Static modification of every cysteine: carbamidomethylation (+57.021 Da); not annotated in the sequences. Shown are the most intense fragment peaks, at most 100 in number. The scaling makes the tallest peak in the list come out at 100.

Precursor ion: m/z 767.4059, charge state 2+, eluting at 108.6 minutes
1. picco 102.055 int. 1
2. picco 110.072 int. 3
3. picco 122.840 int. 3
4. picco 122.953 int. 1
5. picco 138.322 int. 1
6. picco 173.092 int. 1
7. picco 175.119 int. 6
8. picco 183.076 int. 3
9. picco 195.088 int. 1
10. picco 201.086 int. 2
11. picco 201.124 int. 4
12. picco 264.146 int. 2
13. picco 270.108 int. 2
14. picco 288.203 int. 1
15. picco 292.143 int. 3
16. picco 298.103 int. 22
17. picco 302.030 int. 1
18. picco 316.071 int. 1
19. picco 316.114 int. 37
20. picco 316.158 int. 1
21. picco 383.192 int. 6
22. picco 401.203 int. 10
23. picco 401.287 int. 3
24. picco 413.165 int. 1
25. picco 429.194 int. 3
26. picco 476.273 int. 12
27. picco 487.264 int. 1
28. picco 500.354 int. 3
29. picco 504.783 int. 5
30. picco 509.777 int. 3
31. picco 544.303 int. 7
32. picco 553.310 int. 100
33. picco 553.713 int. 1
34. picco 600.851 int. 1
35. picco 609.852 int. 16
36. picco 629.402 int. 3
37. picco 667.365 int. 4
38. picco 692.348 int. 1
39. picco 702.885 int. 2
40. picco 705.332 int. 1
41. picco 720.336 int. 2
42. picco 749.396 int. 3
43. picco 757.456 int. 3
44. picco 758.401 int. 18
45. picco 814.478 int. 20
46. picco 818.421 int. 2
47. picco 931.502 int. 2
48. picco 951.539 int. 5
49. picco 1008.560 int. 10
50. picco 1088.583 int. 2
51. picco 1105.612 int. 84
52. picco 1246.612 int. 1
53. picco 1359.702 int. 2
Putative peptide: EADIPGHGQEVLIR
Conf.: almost certain
Modifications: none
Molecular formula: C66H108N20O22
Mass error: +1.7 ppm
Cleavages seen: 13 of 13
Species: Homo sapiens
Specificity: one end was not made by the enzyme
Residues whose order the peaks leave open: none
Fragment matches:
| m/z | ion |
|---|---|
| 102.06 | a(1) |
| 110.07 | imm. H |
| 173.09 | a(2) |
| 175.12 | y(1) |
| 183.08 | b(2)-H2O |
| 195.09 | internal-GH |
| 201.09 | b(2) |
| 288.20 | y(2) |
| 292.14 | internal-PGH |
| 298.10 | b(3)-H2O |
| 316.11 | b(3) |
| 383.19 | internal-DIPG |
| 401.20 | a(4) |
| 401.29 | y(3) |
| 429.19 | b(4) |
| 476.27 | y(8)^2 |
| 500.35 | y(4) |
| 504.78 | y(9)^2 |
| 544.30 | y(10)-H2O^2 |
| 553.31 | y(10)^2 |
| 600.85 | y(11)-H2O^2 |
| 609.85 | y(11)^2 |
| 629.40 | y(5) |
| 667.37 | y(12)^2 |
| 702.89 | y(13)^2 |
| 720.34 | b(7) |
| 757.46 | y(6) |
| 758.40 | prec-H2O^2 |
| 814.48 | y(7) |
| 951.54 | y(8) |
| 1008.56 | y(9) |
| 1088.58 | y(10)-NH3 |
| 1105.61 | y(10) |
| 1246.61 | b(12) |
| 1359.70 | b(13) |

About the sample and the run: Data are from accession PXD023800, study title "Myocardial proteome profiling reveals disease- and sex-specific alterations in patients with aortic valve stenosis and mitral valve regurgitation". Source species: Homo sapiens. Sample details: run type: pooled QC; method: Q Exactive HF-X, label-free data-dependent acquisition, unfractionated. Digestion protease: trypsin. Ions fragmented via HCD.